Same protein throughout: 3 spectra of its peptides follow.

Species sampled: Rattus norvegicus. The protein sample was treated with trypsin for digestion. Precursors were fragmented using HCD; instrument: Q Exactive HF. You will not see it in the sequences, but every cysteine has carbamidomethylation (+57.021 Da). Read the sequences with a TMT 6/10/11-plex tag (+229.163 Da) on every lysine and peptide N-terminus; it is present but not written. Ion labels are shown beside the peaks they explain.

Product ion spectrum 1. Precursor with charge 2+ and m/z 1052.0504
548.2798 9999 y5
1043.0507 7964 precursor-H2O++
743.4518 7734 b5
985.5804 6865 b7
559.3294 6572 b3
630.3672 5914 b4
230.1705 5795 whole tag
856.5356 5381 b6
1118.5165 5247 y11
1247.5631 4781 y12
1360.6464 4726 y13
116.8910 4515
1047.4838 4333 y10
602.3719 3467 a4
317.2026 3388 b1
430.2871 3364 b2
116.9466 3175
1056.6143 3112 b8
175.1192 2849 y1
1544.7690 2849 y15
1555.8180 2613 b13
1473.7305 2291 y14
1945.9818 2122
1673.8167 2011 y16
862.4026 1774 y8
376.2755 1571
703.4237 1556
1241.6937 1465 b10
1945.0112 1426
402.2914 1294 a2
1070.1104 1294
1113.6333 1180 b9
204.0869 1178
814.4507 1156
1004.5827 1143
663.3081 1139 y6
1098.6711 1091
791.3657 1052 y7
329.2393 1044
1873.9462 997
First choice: SIEALLEAGQAQDSQASR [0.99]

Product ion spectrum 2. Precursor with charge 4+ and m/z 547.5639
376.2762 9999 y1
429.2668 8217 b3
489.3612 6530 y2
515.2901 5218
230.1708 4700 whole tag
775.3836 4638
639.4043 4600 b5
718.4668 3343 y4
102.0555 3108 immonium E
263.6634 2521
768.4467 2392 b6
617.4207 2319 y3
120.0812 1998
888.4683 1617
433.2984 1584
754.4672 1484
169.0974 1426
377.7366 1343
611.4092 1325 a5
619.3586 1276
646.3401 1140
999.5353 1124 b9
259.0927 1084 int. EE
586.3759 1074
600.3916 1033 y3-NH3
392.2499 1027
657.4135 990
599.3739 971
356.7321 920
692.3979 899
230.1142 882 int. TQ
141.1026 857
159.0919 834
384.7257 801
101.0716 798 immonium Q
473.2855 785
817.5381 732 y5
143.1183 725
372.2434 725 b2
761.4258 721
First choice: AAGPLESSGIEEVTQLK [0.99]

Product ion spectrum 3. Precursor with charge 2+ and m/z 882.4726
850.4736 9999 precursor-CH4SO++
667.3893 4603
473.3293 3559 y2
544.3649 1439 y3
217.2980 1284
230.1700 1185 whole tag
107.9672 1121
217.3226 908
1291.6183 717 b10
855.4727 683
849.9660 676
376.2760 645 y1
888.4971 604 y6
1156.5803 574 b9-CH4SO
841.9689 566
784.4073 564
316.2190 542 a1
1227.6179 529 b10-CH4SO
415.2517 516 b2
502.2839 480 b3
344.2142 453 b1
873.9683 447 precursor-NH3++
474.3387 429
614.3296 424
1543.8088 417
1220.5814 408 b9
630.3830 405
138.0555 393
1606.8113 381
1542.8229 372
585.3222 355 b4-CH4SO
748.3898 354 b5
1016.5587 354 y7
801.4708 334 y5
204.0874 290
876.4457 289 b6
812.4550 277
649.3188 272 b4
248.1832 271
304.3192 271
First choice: NASM[Oxidation]VQSQEAPK [0.99]

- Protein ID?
  Ribosome-binding protein 1 (Rrbp1, F1M853).

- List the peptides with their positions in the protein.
  NASMVQSQEAPK (661-672), SIEALLEAGQAQDSQASR (1009-1026), AAGPLESSGIEEVTQLK (1377-1393).

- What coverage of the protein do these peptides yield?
  47 out of 1453 residues (3%).